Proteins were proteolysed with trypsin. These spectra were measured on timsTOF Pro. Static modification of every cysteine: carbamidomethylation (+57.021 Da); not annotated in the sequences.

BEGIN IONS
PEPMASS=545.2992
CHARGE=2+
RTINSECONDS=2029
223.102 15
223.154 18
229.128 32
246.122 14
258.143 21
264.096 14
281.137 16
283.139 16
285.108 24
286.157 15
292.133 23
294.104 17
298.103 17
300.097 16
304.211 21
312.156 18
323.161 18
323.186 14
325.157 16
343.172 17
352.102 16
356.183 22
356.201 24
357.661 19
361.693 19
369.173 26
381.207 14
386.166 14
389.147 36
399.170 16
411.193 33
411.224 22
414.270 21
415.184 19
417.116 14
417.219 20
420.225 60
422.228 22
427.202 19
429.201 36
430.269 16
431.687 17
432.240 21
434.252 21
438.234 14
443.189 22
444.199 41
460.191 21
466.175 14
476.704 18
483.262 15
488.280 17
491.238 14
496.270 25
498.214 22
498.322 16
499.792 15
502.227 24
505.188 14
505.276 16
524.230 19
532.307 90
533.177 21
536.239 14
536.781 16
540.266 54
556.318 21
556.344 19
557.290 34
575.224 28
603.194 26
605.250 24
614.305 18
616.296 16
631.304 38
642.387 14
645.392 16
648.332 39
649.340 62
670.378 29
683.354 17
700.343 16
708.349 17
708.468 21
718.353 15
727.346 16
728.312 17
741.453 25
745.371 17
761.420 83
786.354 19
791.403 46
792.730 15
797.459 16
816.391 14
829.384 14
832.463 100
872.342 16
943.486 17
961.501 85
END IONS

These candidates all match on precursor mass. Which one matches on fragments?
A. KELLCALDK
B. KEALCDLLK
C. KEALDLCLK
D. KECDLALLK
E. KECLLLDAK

The answer is C.

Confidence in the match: 99%
Annotated peaks: b2 (258.143), b3-NH3 (312.156), DLC internal (389.147), y3 (420.225), LDLC internal (502.227), precursor-NH3++ (536.781), b5-NH3 (540.266), b5 (557.290), y5-NH3 (631.304), y5 (648.332), b6 (670.378), y6 (761.420), y7 (832.463), b8 (943.486), y8 (961.501)